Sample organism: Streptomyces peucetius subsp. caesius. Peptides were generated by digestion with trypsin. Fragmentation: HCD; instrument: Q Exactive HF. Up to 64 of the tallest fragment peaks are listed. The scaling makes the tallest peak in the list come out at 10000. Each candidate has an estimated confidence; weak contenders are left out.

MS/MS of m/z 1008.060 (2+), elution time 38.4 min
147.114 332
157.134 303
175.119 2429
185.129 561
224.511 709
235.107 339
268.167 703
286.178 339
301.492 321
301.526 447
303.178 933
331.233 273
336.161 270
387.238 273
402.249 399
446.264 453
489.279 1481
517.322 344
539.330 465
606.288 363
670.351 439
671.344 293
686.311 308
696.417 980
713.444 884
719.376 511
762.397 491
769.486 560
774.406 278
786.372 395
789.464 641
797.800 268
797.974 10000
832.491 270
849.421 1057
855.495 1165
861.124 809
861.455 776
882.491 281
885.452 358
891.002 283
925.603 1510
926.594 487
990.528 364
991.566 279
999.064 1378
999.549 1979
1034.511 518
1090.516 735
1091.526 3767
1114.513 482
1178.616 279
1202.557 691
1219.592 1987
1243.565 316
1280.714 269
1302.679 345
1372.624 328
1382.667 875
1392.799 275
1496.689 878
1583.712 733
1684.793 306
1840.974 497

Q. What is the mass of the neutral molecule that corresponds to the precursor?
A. 2014.105 Da, from (m/z − 1.00728) × 2.

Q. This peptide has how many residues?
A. It contains 18 residues.

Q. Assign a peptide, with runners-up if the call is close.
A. AYADGKIQQDLVPVSVRR
Conf.: almost certain, 99%

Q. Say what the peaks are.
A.
| m/z | ion |
|---|---|
| 175.12 | y1+ |
| 235.11 | b2+ |
| 268.17 | int. VSV-H2O |
| 286.18 | int. VSV |
| 517.32 | y4+ |
| 539.33 | int. PVSVR |
| 606.29 | b6+ |
| 696.42 | y6-NH3+ |
| 713.44 | y6+ |
| 719.38 | b7+ |
| 789.46 | y14-NH3++ |
| 797.97 | y14++ |
| 855.50 | y15++ |
| 882.49 | y16-NH3++ |
| 891.00 | y16++ |
| 925.60 | y8+ |
| 999.06 | parent-H2O++ |
| 999.55 | parent-NH3++ |
| 1090.52 | b10+ |
| 1302.68 | b12+ |
| 1392.80 | y12-NH3+ |
| 1840.97 | b17+ |

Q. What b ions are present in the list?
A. b2, b6, b7, b10, b12 and b17.

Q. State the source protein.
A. Acetyl-CoA C-acyltransferase (OGH68_29140, A0ABY6IDP4), residues 187 to 204.

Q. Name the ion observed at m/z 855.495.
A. The annotation at m/z 855.495 is y15++, which stands for the last 15 residues (DGKIQQDLVPVSVRR), charge 2+.